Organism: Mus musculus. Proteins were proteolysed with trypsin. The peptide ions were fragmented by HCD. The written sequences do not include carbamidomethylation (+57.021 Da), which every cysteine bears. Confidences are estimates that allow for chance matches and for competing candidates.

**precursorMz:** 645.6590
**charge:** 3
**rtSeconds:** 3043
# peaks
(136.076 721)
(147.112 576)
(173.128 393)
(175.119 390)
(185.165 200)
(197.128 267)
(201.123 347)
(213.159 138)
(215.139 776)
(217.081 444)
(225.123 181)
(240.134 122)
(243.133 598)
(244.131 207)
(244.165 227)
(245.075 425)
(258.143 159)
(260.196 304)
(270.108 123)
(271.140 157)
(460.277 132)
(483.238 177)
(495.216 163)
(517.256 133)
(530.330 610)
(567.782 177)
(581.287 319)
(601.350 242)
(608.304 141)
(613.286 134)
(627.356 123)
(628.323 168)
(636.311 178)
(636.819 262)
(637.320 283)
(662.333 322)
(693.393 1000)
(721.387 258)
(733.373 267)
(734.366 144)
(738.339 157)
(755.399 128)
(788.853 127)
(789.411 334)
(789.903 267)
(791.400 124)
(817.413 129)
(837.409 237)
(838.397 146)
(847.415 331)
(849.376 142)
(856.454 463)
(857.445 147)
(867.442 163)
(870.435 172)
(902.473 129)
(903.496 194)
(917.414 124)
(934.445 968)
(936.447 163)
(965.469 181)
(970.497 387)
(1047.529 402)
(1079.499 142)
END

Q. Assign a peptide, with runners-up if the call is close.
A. DEIHKDVQNYYGNVLK
Confidence in the match: 0.99

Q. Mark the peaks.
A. 693.393 is y(6); 136.076 is imm. Y; 530.330 is y(5); 147.112 is y(1); 856.454 is y(7); 217.081 is a(2); 245.075 is b(2); 970.497 is y(8); 789.411 is y(13)(2+); 260.196 is y(2); 837.409 is b(7); 965.469 is b(8); 483.238 is b(8)(2+); 495.216 is b(4); 271.140 is internal GNV; 738.339 is b(6); 838.397 is b(14)(2+); 1079.499 is b(9); 613.286 is b(10)-NH3(2+); 788.853 is b(13)(2+)

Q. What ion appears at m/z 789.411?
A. That peak, m/z 789.411, is y(13)(2+): the last 13 residues (HKDVQNYYGNVLK), charge 2+.

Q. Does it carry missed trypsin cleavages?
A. Cleavage did not occur after K5; the total is 1.